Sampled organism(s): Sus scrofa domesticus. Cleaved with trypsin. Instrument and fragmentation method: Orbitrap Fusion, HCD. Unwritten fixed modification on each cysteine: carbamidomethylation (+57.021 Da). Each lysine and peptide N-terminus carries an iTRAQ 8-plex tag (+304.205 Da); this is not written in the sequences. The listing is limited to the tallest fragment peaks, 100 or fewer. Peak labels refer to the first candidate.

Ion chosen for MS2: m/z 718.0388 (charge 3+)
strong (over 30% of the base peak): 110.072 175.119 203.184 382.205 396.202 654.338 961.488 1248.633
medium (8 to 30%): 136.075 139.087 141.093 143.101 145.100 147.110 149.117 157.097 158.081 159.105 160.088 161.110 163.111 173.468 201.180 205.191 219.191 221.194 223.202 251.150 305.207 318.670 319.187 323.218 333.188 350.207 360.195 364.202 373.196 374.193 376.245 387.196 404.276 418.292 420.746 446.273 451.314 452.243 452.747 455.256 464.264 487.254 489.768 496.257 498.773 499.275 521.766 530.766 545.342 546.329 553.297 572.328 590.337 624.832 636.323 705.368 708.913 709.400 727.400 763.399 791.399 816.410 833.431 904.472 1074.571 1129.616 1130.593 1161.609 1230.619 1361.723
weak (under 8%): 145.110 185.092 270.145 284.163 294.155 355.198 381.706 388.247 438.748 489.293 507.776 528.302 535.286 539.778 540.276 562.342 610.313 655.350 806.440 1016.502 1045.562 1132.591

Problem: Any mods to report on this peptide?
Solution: Yes. Mods: oxidation on M1.

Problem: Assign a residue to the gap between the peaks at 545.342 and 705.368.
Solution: Observed difference: 160.026. Matching residue: cysteine (C) with carbamidomethylation. Residue mass: 160.031.

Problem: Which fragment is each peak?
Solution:
175.119  y1 +R
333.188  y3 +AS
446.273  y4 +I
545.342  y5 +V
705.368  y6 +C
833.431  y7 +Q
961.488  y9 +GA
1074.571  y10 +L
1161.609  y11 +S
1361.723  y13 +LS
452.243  b1 +M(ox)
553.297  b2 +T
654.338  b3 +T
791.399  b4 +H
396.202  b4++
904.472  b5 +L
452.747  b5++
496.257  b6++ +S
539.778  b7++ +S
1248.633  b9 +LG
624.832  b9++
816.410  y7-NH3
1230.619  y12-H2O
489.293  b2-CH4SO
535.286  b2-H2O
636.323  b3-H2O
727.400  b4-CH4SO
387.196  b4-H2O++
487.254  b6-H2O++
530.766  b7-H2O++
251.150  int(HL)
110.072  immonium H
540.276  b7++ M+1

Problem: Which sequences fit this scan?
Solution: M(ox)TTHLSSLGAQCVIASR
Estimated probability: 0.99

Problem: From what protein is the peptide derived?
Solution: 2,4-dienoyl-CoA reductase [(3E)-enoyl-CoA-producing], mitochondrial (DECR1, A0A4X1UDE2), residues 99 to 115; number of other genes with the same peptide: 1.

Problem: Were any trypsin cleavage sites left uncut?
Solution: It has none.